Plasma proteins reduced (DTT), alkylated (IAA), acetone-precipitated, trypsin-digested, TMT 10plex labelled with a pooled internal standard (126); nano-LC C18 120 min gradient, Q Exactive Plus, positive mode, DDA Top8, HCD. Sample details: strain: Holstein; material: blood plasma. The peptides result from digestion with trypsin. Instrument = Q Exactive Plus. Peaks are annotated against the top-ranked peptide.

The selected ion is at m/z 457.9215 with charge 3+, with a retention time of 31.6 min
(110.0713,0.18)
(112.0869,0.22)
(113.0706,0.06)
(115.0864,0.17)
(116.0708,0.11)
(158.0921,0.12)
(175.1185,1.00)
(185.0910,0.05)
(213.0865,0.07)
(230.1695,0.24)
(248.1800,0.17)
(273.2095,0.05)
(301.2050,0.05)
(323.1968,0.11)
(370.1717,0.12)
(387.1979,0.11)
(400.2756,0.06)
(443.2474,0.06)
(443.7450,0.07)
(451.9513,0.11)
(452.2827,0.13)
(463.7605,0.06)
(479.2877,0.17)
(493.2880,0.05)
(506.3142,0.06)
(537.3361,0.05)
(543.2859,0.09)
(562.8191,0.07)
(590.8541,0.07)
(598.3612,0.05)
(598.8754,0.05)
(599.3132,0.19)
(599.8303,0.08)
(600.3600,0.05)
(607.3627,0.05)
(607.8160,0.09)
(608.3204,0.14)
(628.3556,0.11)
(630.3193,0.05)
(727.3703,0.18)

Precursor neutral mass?
1370.743 Da; that is (m/z − 1.00728) times 3.

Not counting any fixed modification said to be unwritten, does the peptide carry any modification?
Yes. Modification(s): a TMT 6/10/11-plex tag on the N-terminus.

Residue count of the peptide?
Its length is 11 residues.

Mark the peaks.
175.12: y1
387.20: y3
543.29: y5
630.32: y6
727.37: y7
301.21: b1
323.20: b4^2
443.75: b7^2
493.29: b8^2
158.09: y1-17
370.17: y3-17
628.36: b4-17
273.21: a1
185.09: internal-PS
213.09: internal-PD
112.09: immonium R-17
230.17: whole tag

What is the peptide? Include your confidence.
(tmt)-ATSRPSGVPDR, probability 0.99